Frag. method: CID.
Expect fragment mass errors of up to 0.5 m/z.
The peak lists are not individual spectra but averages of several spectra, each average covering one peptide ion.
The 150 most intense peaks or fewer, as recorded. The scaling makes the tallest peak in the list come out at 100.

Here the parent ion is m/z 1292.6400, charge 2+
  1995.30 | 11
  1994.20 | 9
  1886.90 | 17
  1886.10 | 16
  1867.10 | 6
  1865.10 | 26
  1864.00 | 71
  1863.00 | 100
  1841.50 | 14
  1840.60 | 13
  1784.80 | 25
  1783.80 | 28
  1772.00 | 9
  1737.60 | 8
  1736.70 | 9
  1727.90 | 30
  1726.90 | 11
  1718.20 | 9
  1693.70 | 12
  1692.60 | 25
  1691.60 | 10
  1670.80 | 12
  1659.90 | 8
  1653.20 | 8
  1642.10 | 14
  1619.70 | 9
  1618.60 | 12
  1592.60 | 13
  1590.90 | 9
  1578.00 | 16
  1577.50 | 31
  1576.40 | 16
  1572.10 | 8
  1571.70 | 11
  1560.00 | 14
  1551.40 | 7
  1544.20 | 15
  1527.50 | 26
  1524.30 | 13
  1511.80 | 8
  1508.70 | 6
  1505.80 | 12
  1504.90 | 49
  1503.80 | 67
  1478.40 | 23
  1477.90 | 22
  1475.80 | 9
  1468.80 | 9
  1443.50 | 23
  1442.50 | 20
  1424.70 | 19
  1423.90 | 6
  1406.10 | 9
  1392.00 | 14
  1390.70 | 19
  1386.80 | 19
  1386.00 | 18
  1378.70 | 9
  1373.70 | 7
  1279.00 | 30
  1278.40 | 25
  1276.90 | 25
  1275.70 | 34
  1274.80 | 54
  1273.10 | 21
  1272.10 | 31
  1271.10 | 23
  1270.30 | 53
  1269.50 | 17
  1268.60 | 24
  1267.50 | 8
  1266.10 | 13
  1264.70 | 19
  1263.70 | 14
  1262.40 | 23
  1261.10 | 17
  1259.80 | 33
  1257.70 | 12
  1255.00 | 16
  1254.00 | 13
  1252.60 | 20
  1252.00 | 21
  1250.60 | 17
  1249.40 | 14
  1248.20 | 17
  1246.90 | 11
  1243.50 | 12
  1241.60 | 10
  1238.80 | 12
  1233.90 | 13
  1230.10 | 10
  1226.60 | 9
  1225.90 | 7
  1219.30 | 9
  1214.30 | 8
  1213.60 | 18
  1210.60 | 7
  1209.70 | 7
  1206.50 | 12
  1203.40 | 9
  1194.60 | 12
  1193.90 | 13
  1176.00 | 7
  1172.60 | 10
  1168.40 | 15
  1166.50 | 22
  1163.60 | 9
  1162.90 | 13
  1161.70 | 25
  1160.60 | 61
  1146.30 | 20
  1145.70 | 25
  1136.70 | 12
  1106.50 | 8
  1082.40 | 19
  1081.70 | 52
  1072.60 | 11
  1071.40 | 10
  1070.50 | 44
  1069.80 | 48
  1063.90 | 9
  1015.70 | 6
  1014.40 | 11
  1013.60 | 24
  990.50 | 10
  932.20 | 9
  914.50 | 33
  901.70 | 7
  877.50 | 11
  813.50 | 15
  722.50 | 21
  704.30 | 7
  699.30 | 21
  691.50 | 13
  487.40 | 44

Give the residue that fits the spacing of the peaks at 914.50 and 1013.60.
Difference 99.10, in line with valine (V) (residue mass 99.07).

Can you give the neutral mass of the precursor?
Taking the proton mass 1.00728 off the m/z and then multiplying by 2 gives 2583.265 Da.

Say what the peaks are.
487.40 [y5] | 699.30 [y7] | 813.50 [y8] | 914.50 [y9] | 1013.60 [y10] | 1160.60 [y11] | 1259.80 [y12] | 1390.70 [y13] | 1503.80 [y14] | 1863.00 [y17] | 932.20 [y17++] | 1145.70 [y21++] | 1219.30 [y22++] | 722.50 [b6] | 1194.60 [b10] | 1424.70 [b12] | 1772.00 [b15] | 1886.10 [b16] | 1373.70 [y13-NH3] | 704.30 [b6-H2O] | 1081.70 [y20++ or b9] | 1014.40 [y10 isotope] | 1161.70 [y11 isotope] | 1504.90 [y14 isotope] | 1864.00 [y17 isotope] | 1886.90 [b16 isotope]

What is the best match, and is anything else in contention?
FFKPAMPFDLMVFVTNPDGSPAR (confidence 99%)